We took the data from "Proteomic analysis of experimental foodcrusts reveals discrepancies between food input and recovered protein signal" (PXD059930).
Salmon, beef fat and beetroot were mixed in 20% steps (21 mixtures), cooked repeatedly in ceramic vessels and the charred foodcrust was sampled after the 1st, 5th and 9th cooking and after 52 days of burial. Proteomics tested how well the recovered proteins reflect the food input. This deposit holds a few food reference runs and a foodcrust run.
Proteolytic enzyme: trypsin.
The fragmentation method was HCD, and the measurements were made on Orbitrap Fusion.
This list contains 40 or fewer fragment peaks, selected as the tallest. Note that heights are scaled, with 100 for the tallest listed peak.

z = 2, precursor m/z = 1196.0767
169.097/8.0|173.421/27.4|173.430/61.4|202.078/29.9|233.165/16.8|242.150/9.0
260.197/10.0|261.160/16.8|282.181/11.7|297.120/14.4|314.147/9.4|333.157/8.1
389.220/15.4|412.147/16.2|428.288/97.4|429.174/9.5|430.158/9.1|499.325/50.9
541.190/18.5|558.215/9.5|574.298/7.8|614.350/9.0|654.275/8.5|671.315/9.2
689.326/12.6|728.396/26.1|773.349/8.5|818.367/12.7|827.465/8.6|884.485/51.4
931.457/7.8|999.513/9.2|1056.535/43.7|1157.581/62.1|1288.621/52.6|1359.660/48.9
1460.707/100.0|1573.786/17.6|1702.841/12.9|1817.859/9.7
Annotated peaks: 1460.707 y15+, 428.288 y4+, 1157.581 y12+, 1288.621 y13+, 884.485 y9+, 499.325 y5+, 1359.660 y14+, 1056.535 y11+, 728.396 y7+, 1573.786 y16+, 233.165 a2+, 261.160 b2+, 389.220 b3+, 1702.841 y17+, 818.367 b7+, 689.326 b6+, 282.181 int PAL, 260.197 y2+, 1817.859 y18+, 429.174 int QGQD, 314.147 int QGQ, 999.513 y10+, 671.315 b6-H2O+, 430.158 int GQDE, 242.150 int LQ, 614.350 y6+, 827.465 y8+, 169.097 int AP, 931.457 b8+, 574.298 b5+
Rank 1: FLQGQDEITAMTGDGVNDAPALK
Match confidence: 0.99
Other candidates: -
Elemental formula: C102H163N27O37S
Theoretical neutral mass: 2390.1424 Da
Matched intensity: 79%
Taxon: Salmo salar
Observed mass: 2390.139 Da
Cleavage: one end was not made by the enzyme